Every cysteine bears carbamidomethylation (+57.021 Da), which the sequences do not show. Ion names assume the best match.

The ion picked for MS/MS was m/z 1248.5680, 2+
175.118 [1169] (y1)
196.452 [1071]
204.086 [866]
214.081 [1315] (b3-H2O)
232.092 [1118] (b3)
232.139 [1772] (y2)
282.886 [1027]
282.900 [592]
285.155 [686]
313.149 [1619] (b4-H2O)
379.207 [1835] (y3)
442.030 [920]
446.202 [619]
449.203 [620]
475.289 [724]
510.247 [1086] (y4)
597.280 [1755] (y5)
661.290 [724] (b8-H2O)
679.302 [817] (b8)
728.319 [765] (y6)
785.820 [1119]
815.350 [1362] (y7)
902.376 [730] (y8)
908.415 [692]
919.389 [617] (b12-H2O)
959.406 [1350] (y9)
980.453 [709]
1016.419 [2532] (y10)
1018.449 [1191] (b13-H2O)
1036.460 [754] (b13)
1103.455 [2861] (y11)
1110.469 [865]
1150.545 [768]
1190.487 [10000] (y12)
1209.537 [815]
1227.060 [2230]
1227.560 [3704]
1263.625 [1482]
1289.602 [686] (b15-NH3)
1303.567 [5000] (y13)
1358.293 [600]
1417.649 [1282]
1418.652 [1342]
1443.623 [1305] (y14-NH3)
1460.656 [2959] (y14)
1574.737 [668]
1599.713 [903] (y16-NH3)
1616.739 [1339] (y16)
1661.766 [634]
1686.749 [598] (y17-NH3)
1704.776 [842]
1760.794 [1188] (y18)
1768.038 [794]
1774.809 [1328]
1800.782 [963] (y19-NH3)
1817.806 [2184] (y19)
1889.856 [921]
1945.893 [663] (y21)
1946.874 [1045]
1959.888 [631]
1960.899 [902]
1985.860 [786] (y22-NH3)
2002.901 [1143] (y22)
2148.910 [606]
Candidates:
1. SGSVYGGAGGSGVR[Deamidated]ISSGGSSMSMFGR	90%
Elemental formula: C101H162N32O38S2
Mass error: +1.8 ppm
Matched intensity: 64%
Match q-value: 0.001
Source protein: Keratin, type I cytoskeletal 13-like (LOC115575999, A0A671WEC4)
Location: 23-49
Neutral mass: 2495.121 Da

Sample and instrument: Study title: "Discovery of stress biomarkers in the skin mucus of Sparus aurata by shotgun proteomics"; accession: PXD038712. Species: Sparus aurata. The sample: material: skin mucus; treatment: hypoxia. The proteins underwent trypsin digestion. Run on Q Exactive.